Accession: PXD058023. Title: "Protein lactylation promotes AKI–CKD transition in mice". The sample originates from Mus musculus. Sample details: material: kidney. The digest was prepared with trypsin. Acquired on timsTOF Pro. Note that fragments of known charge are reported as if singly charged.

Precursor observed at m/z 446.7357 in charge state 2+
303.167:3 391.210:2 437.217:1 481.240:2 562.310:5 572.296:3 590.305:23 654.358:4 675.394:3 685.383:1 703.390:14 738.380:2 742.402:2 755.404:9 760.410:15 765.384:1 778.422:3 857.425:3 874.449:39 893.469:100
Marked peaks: y3 +LGN (303.167), y5 +K(+86.04)H (654.358), y6 +T (755.404), b4 (590.305), b5 +L (703.390), b6 +G (760.410), y6-NH3 (738.380), b4-H2O (572.296), b5-H2O (685.383), b6-H2O (742.402), a4 (562.310), a5 (675.394)
Possible peptides:
- HTK(+86.04)HLGN, probability 85%
Modifications: hydroxyisobutyrylation on K3
Elemental formula: C38H61N13O12
Calculated monoisotopic mass: 891.4563 Da
Error: +0.7 ppm
Intensity explained: 36%
Protein: Acyl-coenzyme A thioesterase 13 (Acot13, Q9CQR4)
Position in protein: 134-140
Order not fixed by the main ion series: K3-H4